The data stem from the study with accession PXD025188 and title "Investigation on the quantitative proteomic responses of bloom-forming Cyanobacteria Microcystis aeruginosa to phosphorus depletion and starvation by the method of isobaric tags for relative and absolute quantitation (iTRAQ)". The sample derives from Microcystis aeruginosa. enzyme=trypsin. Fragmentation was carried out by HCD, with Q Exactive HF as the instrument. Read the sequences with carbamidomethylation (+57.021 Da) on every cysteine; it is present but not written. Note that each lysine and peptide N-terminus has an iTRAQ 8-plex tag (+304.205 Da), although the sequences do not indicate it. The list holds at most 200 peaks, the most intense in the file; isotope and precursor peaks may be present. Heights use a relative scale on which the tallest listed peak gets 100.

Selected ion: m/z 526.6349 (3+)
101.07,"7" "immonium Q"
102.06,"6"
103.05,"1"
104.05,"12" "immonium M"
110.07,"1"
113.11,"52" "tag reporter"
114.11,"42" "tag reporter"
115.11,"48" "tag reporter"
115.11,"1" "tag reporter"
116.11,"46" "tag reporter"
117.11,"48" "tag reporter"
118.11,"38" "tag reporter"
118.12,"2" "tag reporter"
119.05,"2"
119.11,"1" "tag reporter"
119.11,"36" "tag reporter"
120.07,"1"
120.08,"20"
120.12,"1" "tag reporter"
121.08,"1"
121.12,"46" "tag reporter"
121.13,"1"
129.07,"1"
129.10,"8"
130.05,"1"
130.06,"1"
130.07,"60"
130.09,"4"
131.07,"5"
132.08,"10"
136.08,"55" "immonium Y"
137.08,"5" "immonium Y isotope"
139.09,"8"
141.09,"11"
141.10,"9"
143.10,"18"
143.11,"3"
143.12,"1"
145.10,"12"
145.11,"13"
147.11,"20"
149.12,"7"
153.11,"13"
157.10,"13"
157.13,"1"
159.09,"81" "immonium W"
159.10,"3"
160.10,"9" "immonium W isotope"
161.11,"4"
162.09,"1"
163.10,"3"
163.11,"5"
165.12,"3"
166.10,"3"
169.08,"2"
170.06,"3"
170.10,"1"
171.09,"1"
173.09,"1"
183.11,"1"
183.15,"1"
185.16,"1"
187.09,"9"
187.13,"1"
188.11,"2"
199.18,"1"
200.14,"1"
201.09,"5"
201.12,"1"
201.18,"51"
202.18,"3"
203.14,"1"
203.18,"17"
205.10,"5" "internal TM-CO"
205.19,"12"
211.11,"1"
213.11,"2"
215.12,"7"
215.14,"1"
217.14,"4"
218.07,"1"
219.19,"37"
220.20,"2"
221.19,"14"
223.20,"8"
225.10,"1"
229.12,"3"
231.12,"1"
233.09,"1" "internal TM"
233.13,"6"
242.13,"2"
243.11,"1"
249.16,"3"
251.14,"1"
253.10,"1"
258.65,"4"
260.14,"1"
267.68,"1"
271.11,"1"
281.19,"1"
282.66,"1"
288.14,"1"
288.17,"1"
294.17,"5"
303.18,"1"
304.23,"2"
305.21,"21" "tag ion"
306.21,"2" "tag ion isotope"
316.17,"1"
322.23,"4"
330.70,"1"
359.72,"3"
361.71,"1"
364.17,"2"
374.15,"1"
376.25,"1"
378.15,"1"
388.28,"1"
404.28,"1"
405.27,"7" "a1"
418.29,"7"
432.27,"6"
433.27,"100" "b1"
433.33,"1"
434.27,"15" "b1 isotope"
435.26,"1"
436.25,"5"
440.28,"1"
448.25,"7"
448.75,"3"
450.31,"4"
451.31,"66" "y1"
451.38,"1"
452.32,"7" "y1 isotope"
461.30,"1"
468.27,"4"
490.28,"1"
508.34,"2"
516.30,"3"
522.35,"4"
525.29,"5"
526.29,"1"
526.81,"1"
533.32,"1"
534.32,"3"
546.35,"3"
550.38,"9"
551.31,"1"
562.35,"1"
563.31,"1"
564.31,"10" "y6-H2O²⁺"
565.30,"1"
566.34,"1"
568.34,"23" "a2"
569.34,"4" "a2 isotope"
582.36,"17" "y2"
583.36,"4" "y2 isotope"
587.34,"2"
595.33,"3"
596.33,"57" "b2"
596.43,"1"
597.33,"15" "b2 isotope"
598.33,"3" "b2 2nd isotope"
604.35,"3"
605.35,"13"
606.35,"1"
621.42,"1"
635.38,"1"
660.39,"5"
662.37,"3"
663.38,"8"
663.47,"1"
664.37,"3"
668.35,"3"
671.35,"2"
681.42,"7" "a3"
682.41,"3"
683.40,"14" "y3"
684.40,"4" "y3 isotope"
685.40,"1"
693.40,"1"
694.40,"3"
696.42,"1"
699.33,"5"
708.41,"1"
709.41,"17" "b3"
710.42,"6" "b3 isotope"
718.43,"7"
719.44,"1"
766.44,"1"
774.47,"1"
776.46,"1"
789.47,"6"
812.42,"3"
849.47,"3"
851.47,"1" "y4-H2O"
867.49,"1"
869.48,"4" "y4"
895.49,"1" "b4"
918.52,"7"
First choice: QYIWTMK
P(correct): 0.99
Alternative assignments: none
PTMs: only the fixed ones | Chemical formula: C60[13C]14H116N16[15N]2O17S | Theoretical neutral mass: 1576.8897 Da | Precursor mass error: -4.3 ppm | Cleavages seen: 6 of 6 | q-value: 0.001 | Source protein: Glucose-1-phosphate adenylyltransferase (glgC, B0JJI5) | Protein's organism: Microcystis aeruginosa | Stretches of unproven order: none